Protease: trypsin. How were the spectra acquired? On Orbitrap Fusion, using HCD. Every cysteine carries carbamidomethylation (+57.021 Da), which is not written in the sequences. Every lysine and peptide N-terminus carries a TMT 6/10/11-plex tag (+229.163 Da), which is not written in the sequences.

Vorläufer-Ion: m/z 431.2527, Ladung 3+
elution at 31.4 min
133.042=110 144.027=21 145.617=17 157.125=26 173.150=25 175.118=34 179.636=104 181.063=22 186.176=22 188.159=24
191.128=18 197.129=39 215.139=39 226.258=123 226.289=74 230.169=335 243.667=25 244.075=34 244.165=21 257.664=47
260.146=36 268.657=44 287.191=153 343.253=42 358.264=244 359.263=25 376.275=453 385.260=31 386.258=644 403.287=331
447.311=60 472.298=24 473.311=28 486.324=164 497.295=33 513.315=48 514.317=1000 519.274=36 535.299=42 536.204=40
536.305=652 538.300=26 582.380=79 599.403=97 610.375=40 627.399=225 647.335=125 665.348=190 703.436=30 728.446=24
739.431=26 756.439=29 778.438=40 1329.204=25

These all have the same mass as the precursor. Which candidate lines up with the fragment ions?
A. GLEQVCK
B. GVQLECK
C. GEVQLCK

GVQLECK, candidate B.

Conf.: 99%
Interpreted peaks: 376.275 is y(1), 536.305 is y(2), 268.657 is y(2) 2+, 665.348 is y(3), 778.438 is y(4), 287.191 is b(1), 386.258 is b(2), 514.317 is b(3), 627.399 is b(4), 756.439 is b(5), 519.274 is y(2)-NH3, 260.146 is y(2)-NH3 2+, 647.335 is y(3)-H2O, 497.295 is b(3)-NH3, 610.375 is b(4)-NH3, 358.264 is a(2), 486.324 is a(3), 599.403 is a(4), 728.446 is a(5), 133.042 is immonium C(cam), 230.169 is tag ion